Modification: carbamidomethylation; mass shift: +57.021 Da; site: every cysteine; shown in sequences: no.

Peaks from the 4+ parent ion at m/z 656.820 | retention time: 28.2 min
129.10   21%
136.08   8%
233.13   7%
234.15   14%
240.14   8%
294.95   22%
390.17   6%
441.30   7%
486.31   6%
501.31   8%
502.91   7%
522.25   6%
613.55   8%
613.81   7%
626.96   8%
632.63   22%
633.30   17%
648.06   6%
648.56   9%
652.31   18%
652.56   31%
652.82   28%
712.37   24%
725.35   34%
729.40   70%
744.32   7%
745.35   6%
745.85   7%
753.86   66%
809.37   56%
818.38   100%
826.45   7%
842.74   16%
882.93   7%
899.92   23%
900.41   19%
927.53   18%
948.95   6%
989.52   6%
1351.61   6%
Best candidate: KLLMENPYEGPDSQKEKDSNSSK
Confidence in the match: probable
Mods: none; Formula: C110H178N30O42S; Monoisotopic mass: 2623.2436 Da; Bond coverage: 8 of 22; From protein: Sister chromatid cohesion protein DCC1 (DSCC1, Q9BVC3); Residues: 140-162; Observed mass: 2623.251 Da; Residues whose order the peaks leave open: K1-M4, E5-N6, P11-D18, S19-S21, S22-K23
Labelled peaks:
mz,ion
234.15,y2
522.25,y5
725.35,y13++
753.86,y14++
502.91,y14+++
818.38,y15++
899.92,y16++
632.63,y17+++
486.31,b4
729.40,b6
826.45,b7
989.52,b8
129.10,y1-H2O
745.35,y14-NH3++
809.37,y15-H2O++
712.37,b6-NH3
652.56,parent-NH3++++
390.17,int. PYE
136.08,imm(Y)
745.85,y14-NH3++ iso1

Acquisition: Sampled organism(s): Homo sapiens. The digesting enzyme was trypsin. Precursors were fragmented using HCD.